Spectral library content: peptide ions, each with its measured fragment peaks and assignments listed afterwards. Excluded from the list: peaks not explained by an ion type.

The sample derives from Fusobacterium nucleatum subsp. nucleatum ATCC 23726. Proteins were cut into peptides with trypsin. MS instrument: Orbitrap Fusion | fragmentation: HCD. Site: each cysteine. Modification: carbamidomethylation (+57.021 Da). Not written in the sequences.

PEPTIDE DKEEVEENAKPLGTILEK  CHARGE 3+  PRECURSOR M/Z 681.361
200.140	223	int AK
201.124	126	int EV-CO
226.119	322	b2-H2O
229.119	90	int EV
241.082	83	int EE-H2O
244.129	154	b2
258.145	220	y2-H2O
259.093	189	int EE
276.156	132	y2
340.151	94	int EEV-H2O
355.162	122	b3-H2O
358.161	85	int EEV
369.214	145	int PLGT
373.173	130	b3
389.241	175	y3
435.769	107	y8 2+
482.299	124	int PLGTI
502.216	102	b4
595.383	103	int PLGTIL
601.285	89	b5
660.394	217	y6
773.479	104	y7
852.521	87	y8-H2O
870.532	999	y8
998.629	114	y9
Confidence in the match: 0.99